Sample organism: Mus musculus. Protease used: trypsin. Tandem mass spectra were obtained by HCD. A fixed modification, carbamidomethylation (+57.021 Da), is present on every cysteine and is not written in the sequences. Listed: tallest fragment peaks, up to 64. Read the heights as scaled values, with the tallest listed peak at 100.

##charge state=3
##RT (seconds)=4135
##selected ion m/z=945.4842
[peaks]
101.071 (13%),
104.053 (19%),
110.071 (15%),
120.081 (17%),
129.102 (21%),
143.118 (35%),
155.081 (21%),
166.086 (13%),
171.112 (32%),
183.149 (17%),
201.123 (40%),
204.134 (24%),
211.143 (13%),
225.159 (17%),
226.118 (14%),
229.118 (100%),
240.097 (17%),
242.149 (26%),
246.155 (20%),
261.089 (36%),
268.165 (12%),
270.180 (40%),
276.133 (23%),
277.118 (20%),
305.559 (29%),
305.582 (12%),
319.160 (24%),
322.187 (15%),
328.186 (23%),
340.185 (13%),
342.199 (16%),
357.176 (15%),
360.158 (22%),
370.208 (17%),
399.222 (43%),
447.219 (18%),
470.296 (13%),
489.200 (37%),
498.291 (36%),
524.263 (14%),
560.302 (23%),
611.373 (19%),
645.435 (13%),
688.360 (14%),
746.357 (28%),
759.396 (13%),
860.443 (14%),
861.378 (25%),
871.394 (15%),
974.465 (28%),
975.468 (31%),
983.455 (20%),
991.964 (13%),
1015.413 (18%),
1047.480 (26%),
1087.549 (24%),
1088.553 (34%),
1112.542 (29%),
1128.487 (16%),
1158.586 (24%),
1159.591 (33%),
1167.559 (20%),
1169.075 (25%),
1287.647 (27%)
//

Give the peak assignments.
204.13 -> y(2) +GK | 319.16 -> y(3) +D | 447.22 -> y(4) +Q | 560.30 -> y(5) +L | 688.36 -> y(6) +Q | 759.40 -> y(7) +A | 860.44 -> y(8) +T | 1167.56 -> y(11) +GSY | 871.39 -> y(16)^2 | 991.96 -> y(18)^2 +QL | 1112.54 -> y(20)^2 +IQ | 1169.08 -> y(21)^2 +I | 171.11 -> b(2) +GL | 270.18 -> b(3) +V | 399.22 -> b(4) +E | 498.29 -> b(5) +V | 611.37 -> b(6) +I | 129.10 -> y(1)-18 | 983.46 -> y(18)-17^2 | 1047.48 -> y(19)-17^2 | 143.12 -> a(2) | 470.30 -> a(5) | 328.19 -> int VEV | 342.20 -> int LVE | 357.18 -> int LQD | 370.21 -> int IQQ | 101.07 -> immonium Q

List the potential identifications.
GLVEVIIQQLSEDDKGSYTAQLQDGK, probability 0.99
Likely interfering peptide: DLMELQALIDSHFEAR (2+), giving 229.12 -> b(2) | 246.16 -> y(2) | 360.16 -> b(3) | 489.20 -> b(4) | 746.36 -> y(6) | 861.38 -> y(7) | 974.47 -> y(8) | 1087.55 -> y(9) | 1158.59 -> y(10)